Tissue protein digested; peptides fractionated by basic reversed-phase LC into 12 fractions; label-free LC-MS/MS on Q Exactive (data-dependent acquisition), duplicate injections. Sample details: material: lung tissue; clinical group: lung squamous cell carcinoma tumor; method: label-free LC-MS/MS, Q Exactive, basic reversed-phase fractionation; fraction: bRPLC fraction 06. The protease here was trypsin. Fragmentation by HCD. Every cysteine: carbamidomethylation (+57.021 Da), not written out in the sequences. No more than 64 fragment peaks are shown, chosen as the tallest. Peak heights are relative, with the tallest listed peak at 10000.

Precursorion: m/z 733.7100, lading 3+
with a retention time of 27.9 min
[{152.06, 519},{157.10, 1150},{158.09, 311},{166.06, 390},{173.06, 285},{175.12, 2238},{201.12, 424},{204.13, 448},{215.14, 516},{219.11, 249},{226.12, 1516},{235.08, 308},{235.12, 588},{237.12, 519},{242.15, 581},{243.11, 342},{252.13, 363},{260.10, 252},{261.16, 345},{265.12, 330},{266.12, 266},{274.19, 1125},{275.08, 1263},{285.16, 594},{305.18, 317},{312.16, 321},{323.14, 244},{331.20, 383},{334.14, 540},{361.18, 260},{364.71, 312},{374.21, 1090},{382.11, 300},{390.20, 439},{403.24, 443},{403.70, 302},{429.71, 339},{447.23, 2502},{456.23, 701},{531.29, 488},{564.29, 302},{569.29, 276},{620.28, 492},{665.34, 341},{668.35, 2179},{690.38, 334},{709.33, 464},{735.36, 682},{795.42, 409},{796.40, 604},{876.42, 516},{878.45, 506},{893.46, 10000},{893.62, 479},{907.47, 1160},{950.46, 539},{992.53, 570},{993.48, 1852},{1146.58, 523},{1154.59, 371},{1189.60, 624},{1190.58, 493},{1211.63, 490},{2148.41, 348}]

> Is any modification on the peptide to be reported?
Yes, list carbamylation on the N-terminus.

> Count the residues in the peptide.
Number of residues: 19.

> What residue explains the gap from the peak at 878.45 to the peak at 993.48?
Observed 115.03, residue mass 115.03, matched to aspartate (D).

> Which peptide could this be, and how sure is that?
(+43.01)-LQNAHTGLDLTVPQHQEVR - 90%

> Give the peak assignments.
157.10 b1 | 158.09 y1-NH3 | 175.12 y1 | 201.12 int TV | 215.14 int LT | 226.12 int PQ | 243.11 int QN | 266.12 int QH | 274.19 y2 | 285.16 b2 | 323.14 int NAH | 390.20 y6-NH3++ | 403.24 y3 | 447.23 y7++ | 531.29 y4 | 620.28 int PQHQE | 668.35 y5 | 796.40 y6 | 878.45 b8 | 893.46 y7 | 992.53 y8 | 993.48 b9 | 1189.60 b11-H2O | 1190.58 b11-NH3

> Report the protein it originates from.
HCLS1-binding protein 3 (HS1BP3, Q53T59), residues 13 to 31.

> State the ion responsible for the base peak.
The ion at m/z 893.46 is y7, corresponding to the last 7 residues (PQHQEVR), charge 1+.

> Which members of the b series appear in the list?
b1, b2, b8 and b9.

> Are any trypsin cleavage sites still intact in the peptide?
No missed cleavages.